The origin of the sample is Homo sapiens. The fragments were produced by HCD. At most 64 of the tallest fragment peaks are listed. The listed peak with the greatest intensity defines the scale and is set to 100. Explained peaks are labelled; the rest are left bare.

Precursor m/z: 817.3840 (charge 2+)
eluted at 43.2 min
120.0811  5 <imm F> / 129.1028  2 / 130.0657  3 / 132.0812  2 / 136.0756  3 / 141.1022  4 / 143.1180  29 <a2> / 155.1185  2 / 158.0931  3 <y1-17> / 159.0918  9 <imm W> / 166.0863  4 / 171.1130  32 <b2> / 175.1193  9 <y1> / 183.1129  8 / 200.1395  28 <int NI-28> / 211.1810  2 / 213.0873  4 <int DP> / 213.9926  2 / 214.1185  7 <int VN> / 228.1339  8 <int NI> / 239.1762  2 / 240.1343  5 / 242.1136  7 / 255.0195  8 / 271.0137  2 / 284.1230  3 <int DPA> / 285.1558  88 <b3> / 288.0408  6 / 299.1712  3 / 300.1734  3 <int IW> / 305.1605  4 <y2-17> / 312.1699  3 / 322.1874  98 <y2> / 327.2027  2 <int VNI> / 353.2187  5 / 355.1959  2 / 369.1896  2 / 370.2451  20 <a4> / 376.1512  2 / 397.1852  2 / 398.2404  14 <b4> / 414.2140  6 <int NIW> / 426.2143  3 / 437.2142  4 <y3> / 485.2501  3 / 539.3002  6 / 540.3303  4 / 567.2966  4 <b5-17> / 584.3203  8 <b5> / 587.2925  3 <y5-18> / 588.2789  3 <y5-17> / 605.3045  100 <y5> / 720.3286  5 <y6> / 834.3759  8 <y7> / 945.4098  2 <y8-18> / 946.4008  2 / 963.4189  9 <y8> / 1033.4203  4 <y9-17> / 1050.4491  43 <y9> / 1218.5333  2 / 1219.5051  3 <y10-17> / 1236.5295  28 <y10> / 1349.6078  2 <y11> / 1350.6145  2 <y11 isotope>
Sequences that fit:
1. AVNIWSENDPADFR - 0.99
Elemental formula: C72H104N20O24
Error: +0.1 ppm
Explained intensity: 86%
Backbone bonds with an ion: 11 of 13
From protein: Interleukin-4 receptor subunit alpha (IL4R, P24394)
Position in protein: 160-173
Protein's organism: Homo sapiens
Observed mass: 1632.753 Da
Residues whose order the peaks leave open: A1-V2, P10-A11